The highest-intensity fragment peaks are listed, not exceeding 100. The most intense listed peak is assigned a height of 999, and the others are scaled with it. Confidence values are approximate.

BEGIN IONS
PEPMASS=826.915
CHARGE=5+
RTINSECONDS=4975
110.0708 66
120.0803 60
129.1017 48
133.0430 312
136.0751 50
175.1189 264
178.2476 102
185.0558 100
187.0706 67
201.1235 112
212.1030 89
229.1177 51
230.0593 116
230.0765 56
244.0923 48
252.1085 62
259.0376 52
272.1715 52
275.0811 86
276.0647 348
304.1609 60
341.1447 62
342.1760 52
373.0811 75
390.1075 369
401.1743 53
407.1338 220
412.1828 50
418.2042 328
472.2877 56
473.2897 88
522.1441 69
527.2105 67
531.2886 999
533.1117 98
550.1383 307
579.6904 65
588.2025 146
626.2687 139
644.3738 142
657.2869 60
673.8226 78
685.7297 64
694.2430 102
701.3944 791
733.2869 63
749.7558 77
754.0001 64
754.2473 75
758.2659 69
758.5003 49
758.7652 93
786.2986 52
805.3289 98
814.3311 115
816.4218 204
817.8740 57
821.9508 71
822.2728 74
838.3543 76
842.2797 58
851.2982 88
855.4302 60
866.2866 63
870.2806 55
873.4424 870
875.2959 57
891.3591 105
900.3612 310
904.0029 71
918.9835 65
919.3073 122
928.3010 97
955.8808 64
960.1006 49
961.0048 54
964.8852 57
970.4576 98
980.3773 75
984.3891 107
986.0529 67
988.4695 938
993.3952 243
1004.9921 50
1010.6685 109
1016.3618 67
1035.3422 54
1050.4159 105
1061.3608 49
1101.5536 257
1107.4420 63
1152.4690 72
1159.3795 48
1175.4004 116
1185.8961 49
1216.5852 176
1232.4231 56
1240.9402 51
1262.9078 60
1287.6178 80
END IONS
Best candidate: C[+57.0215]DNC[+57.0215]PYNHNPDQADTDNNGEGDAC[+57.0215]AADIDGDGILNER and a potassium ion in place of a proton (+37.956 Da), position not fixed by the fragments 0.90
Protein: Thrombospondin-1 (THBS1, P07996)
Protein's organism: Homo sapiens
Precursor neutral mass: 4129.539 Da
Peaks accounted for:
immonium H: 110.0708
a1: 133.0430
immonium Y: 136.0751
y1: 175.1189
int AD: 187.0706
int DI-CO: 201.1235
int NP: 212.1030
int DI: 229.1177
int DN: 230.0765
int DQ: 244.0923
int NH: 252.1085
int NC[+57.0215]: 275.0811
b2: 276.0647
y2: 304.1609
int PDQ: 341.1447
b3-NH3: 373.0811
b3: 390.1075
y3-NH3: 401.1743
int PDQA: 412.1828
y3: 418.2042
a4: 522.1441
int PDQAD: 527.2105
y4: 531.2886
b4-NH3: 533.1117
b4: 550.1383
b9-NH3²⁺: 579.6904
b9²⁺: 588.2025
int PYNHN: 626.2687
y5: 644.3738
b11-NH3²⁺: 685.7297
b11²⁺: 694.2430
y6: 701.3944
b12-NH3²⁺: 749.7558
b12²⁺: 758.2659
b12²⁺ M+1: 758.7652
y7: 816.4218
b14²⁺: 851.2982
y8-H2O: 855.4302
y8: 873.4424
y17-H2O²⁺: 891.3591
y17²⁺: 900.3612
y18-H2O²⁺: 955.8808
y18²⁺: 964.8852
y9-H2O: 970.4576
y19-H2O²⁺: 984.3891
y9: 988.4695
y19²⁺: 993.3952
b17²⁺: 1016.3618
y20²⁺: 1050.4159
b8: 1061.3608
y10: 1101.5536
y21²⁺: 1107.4420
b9: 1175.4004
y11: 1216.5852
b22-NH3²⁺: 1262.9078
y12: 1287.6178

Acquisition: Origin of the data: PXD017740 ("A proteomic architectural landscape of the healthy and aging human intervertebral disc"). The biological source of the sample is Homo sapiens. The sample: material: intervertebral disc; extract: 4M guanidine hydrochloride extract, tryptic peptides; fraction: high pH reversed-phase fraction 2. The peptides result from digestion with trypsin. MS/MS on Orbitrap Fusion Lumos, fragmentation by HCD.